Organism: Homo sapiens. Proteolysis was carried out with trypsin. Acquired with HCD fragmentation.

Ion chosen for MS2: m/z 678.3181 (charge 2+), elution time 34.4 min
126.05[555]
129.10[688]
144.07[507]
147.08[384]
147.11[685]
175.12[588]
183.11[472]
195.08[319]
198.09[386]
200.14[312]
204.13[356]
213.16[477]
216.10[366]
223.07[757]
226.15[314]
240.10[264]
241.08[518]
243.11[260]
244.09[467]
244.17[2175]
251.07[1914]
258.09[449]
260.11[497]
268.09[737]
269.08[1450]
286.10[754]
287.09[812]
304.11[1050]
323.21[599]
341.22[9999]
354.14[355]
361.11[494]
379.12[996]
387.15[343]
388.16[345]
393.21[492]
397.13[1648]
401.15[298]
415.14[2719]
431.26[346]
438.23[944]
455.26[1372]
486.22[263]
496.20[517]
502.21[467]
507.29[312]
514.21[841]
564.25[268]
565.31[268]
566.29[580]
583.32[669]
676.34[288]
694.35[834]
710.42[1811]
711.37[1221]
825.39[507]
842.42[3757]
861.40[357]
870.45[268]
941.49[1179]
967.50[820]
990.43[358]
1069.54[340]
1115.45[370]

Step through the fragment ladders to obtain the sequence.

Precursor at m/z 678.3181 and 2+, hence neutral mass 1354.622 Da.

The y ladder begins at 19.018 (water plus a proton) and is read from the C-terminus:
y1 147.11: +128.09 = K
y2 244.17: +97.06 = P
y3 341.22: +97.05 = P
y4 455.26: +114.04 = N
y5 583.32: +128.06 = Q
y6 711.37: +128.05 = Q
y7 842.42: +131.05 = M
y8 941.49: +99.07 = V
y9 1069.54: +128.05 = Q
Step from the last y ion to MH+: 286.09 = an unread stretch

Reading from the N-terminal end, the b series starts at a proton (1.007):
b? 287.09: +286.08 = an unread stretch
b? 415.14: +128.05 = Q
b? 514.21: +99.07 = V

Combined: <gap 286.08>QVMQQNPPK. These steps give only the mass of each gap.

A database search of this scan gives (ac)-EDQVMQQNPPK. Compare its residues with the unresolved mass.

(ac)-ED weighs 286.080, for the gap of 286.08.
The peptide's calculated mass is 1354.619 Da.

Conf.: very high
What each peak is: 129.10 = y1-H2O+, 144.07 = a1+, 147.11 = y1+, 216.10 = internal DQ-CO, 226.15 = y2-H2O+, 243.11 = internal QN, 244.09 = internal DQ, 244.17 = y2+, 260.11 = internal MQ, 269.08 = b2-H2O+, 287.09 = b2+, 323.21 = y3-H2O+, 341.22 = y3+, 387.15 = a3+, 388.16 = internal MQQ, 397.13 = b3-H2O+, 415.14 = b3+, 438.23 = y4-NH3+, 455.26 = y4+, 486.22 = a4+, 496.20 = b4-H2O+, 502.21 = internal MQQN, 514.21 = b4+, 566.29 = y5-NH3+, 583.32 = y5+, 694.35 = y6-NH3+, 711.37 = y6+, 825.39 = y7-NH3+, 842.42 = y7+, 941.49 = y8+, 1069.54 = y9+